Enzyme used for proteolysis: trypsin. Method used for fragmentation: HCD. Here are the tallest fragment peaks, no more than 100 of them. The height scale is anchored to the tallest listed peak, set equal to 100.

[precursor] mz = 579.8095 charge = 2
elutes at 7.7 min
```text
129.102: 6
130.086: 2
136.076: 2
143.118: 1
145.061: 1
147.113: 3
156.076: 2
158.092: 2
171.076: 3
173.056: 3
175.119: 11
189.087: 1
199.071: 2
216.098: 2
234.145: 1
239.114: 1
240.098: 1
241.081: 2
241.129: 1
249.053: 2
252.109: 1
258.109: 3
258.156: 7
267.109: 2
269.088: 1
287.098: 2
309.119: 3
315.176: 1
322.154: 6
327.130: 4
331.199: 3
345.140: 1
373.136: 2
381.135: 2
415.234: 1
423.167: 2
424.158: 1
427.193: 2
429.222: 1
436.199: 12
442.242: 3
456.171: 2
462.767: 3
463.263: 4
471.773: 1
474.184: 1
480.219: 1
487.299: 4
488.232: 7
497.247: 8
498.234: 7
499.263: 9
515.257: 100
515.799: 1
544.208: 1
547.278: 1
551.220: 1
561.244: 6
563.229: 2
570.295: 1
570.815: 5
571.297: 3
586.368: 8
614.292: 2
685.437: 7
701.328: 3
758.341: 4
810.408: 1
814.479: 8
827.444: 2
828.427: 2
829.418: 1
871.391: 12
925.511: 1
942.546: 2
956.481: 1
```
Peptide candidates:
1. ESQEVVRPSK | 0.99
Elemental formula: C48H83N15O18 | Theoretical neutral mass: 1157.6041 Da | Share of listed intensity explained: 21% | Backbone bonds with an ion: 8 of 9 | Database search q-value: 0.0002
Fragment ions: 129.102 y1-H2O | 130.086 y1-NH3 | 147.113 y1 | 189.087 a2 | 199.071 b2-H2O | 234.145 y2 | 327.130 b3-H2O | 331.199 y3 | 345.140 b3 | 456.171 b4-H2O | 462.767 y8-H2O 2+ | 463.263 y8-NH3 2+ | 471.773 y8 2+ | 474.184 b4 | 487.299 y4 | 571.297 precursor-NH3 2+ | 586.368 y5 | 685.437 y6 | 810.408 b7-H2O | 814.479 y7 | 828.427 b7 | 925.511 y8-NH3 | 942.546 y8